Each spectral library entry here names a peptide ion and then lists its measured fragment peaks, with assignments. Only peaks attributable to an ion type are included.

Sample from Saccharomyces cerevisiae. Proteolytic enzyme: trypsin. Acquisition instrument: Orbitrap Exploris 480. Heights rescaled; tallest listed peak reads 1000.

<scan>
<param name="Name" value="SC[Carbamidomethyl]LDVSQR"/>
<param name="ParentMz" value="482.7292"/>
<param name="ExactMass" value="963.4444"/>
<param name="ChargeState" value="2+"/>
<mz>101.071 133.043 158.093 175.119 216.099 220.075 246.127 248.070 274.123 286.151 303.177 361.155 373.183 389.150 390.210 430.210 430.708 439.214 471.267 472.254 476.180 489.278 586.292 587.282 604.306 699.380 717.390 877.414</mz>
<relInt>14 38 16 142 31 190 108 560 24 42 36 26 59 35 230 13 14 23 16 27 42 539 17 34 829 23 1000 26</relInt>
<ann>"Q immonium" "C(cam) immonium" "y1-NH3" "y1" "int. SQ" "a2" "int. C[Carbamidomethyl]L-CO" "b2" "int. C[Carbamidomethyl]L" "y2-NH3" "y2" "b3" "y3-NH3" "int. C[Carbamidomethyl]LD" "y3" "y7-H2O++" "y7-H2O++ iso1" "y7++" "y4-H2O" "y4-NH3" "b4" "y4" "y5-H2O" "y5-NH3" "y5" "y6-H2O" "y6" "y7"</ann>
</scan>
P(correct): 0.99

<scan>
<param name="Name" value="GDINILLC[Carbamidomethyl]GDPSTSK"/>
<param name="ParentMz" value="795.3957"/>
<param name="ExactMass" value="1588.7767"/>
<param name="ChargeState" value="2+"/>
<mz>129.103 130.087 147.113 335.197 343.161 400.182 496.245 513.269 519.279 626.348 691.330 851.355 964.445 1077.512</mz>
<relInt>645 162 263 137 179 376 158 133 1000 155 197 378 638 464</relInt>
<ann>"y1-H2O" "y1-NH3" "y1" "y3" "int. DIN" "b4" "b5-NH3" "b5" "y5" "b6" "y7" "y8" "y9" "y10"</ann>
</scan>
P(correct): 0.99

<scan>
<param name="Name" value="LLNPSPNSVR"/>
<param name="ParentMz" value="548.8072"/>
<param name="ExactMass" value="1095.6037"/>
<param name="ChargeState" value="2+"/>
<mz>157.098 158.093 175.119 185.093 199.180 212.103 227.176 228.134 274.189 286.662 330.178 341.220 378.705 427.215 572.316 659.352 738.396 739.380 756.400 853.420 870.443</mz>
<relInt>33 31 217 42 502 64 268 48 30 54 48 66 128 35 261 122 43 41 1000 42 415</relInt>
<ann>"int. PS-CO" "y1-NH3" "y1" "int. PS" "a2" "int. NP" "b2" "int. LN" "y2" "y5++" "y6++" "b3" "y7++" "y8-NH3++" "y5" "y6" "y7-H2O" "y7-NH3" "y7" "y8-NH3" "y8"</ann>
</scan>
P(correct): 0.99